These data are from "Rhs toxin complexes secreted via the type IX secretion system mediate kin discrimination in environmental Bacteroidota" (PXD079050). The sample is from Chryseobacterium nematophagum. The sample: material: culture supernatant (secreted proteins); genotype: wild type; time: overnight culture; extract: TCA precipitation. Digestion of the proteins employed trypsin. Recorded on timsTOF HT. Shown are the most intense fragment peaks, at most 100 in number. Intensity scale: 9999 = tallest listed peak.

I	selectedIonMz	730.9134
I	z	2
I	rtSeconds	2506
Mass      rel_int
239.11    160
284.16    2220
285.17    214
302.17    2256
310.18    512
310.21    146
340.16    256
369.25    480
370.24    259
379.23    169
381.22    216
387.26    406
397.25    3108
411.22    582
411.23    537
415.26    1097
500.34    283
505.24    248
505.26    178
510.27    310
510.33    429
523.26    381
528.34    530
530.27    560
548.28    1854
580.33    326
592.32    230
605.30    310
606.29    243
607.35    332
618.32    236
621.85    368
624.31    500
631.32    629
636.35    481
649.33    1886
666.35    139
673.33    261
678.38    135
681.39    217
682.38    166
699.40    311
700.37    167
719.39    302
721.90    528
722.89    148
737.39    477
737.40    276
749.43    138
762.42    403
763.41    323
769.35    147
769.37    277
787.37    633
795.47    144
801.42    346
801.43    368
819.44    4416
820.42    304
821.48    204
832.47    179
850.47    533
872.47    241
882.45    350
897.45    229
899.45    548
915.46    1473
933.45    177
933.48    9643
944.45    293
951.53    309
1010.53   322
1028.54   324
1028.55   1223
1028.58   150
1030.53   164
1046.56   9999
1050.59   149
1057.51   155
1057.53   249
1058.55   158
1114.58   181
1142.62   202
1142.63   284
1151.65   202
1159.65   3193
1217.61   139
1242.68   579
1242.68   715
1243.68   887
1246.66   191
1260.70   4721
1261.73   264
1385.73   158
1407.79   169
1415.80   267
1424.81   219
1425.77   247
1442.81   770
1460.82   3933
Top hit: SITILNGLTHTYK (near certain, 99%)
Chemical formula: C66H109N17O20 | Calculated mass: 1459.8035 Da | Precursor error: +6.0 ppm | Explained intensity: 76% | Bond coverage: 10 of 12 | Precursor neutral mass: 1459.812 Da | Specificity: one end was not made by the enzyme
Labelled peaks: y9 at 1046.56, y8 at 933.48, y11 at 1260.70, y7 at 819.44, precursor at 1460.82, y10 at 1159.65, b4-H2O at 397.25, b3 at 302.17, b3-H2O at 284.16, y5 at 649.33, y4 at 548.28, y9-H2O at 1028.55, b4 at 415.26, y11-NH3 at 1243.68, y11-H2O at 1242.68, y5-H2O at 631.32, y3 at 411.22, y4-H2O at 530.27, b5 at 528.34, precursor-H2O^2+ at 721.90, y2 at 310.18, b5-H2O at 510.33, a4 at 387.26, y6 at 762.42, y11-H2O^2+ at 621.85, y7-H2O at 801.43, y10^2+ at 580.33, b7 at 699.40, a5 at 500.34, int(THT) at 340.16, b7-H2O at 681.39, b11 at 1151.65, y10-NH3 at 1142.62, b7-NH3 at 682.38, int(TH) at 239.11, b10 at 1050.59, y12-H2O^2+ at 678.38